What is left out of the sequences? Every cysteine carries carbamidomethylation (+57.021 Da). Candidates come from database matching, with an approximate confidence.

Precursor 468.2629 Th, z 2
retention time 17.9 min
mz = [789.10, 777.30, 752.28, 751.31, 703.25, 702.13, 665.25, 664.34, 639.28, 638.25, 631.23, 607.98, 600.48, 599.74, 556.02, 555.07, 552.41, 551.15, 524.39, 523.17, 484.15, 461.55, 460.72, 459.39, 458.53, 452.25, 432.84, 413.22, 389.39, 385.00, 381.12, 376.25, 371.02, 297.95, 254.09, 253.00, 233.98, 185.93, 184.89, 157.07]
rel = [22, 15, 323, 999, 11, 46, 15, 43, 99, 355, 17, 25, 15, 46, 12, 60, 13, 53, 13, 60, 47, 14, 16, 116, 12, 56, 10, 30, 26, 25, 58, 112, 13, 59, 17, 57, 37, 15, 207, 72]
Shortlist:
1) ALIDAAFSK, probability 99%
Modifications: none | Molecular formula: C43H70N10O13 | Theoretical neutral mass: 934.5124 Da | Precursor mass error: -1.2 ppm | Intensity explained: 86% | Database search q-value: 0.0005 | Measured neutral mass: 934.511 Da
Ions assigned: 233.98 y2, 381.12 y3, 452.25 y4, 523.17 y5, 638.25 y6, 751.31 y7, 376.25 y7++, 184.89 b2, 297.95 b3, 413.22 b4, 484.15 b5, 555.07 b6, 702.13 b7, 789.10 b8, 157.07 a2, 459.39 prec-H2O++, 556.02 b6 isotope, 639.28 y6 isotope, 703.25 b7 isotope, 752.28 y7 isotope

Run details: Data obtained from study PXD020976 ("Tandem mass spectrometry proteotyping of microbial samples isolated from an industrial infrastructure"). Microbial isolates from water of two industrial radionuclide storage pools were cultured and identified by tandem mass spectrometry proteotyping (phylopeptidomics). Each isolate proteome was analysed to determine its taxonomy, with no experimental comparison between conditions. The protein sample was treated with trypsin for digestion. The instrument used was LTQ Orbitrap. The fragment scans are low resolution (about ±0.5 m/z).